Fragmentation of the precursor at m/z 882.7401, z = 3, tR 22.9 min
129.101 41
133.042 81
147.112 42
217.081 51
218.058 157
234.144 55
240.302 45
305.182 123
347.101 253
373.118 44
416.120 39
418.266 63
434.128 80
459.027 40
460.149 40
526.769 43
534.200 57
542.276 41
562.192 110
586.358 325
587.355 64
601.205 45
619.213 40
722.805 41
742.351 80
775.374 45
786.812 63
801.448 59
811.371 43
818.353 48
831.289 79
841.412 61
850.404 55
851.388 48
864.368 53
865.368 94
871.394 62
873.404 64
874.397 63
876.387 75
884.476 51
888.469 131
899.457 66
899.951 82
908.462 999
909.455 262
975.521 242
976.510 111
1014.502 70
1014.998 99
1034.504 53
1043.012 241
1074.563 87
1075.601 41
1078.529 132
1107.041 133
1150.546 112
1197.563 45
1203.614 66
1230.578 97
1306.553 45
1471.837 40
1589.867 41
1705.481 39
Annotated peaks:
129.10 y1-H2O
133.04 a1
147.11 y1
217.08 internal ES
218.06 b2
234.14 y2
305.18 y3
347.10 b3
416.12 b4-H2O
418.27 y4
434.13 b4
534.20 a6
562.19 b6
586.36 y6
601.21 b7-H2O
619.21 b7
786.81 b16²⁺
801.45 y8
831.29 b9
888.47 y9
899.46 y18-H2O²⁺
899.95 y18-NH3²⁺
908.46 y18²⁺
975.52 y10
1014.50 y20²⁺
1015.00 y20²⁺ M+1
1034.50 y21-NH3²⁺
1043.01 y21²⁺
1074.56 y11
1078.53 y22²⁺
1107.04 y23²⁺
1150.55 y24²⁺
1203.61 y12
Sequences that fit:
#1 C(+57.02)GESGAGPDPRSNSAEVSSSQPALASK - 0.99
Modified residues: carbamidomethylation on C1 | Molecular formula: C105H172N34O44S | Observed mass: 2645.198 Da

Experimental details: Sample details: run type: standard. How were the ions fragmented? By HCD. The peptides are synthetic standards.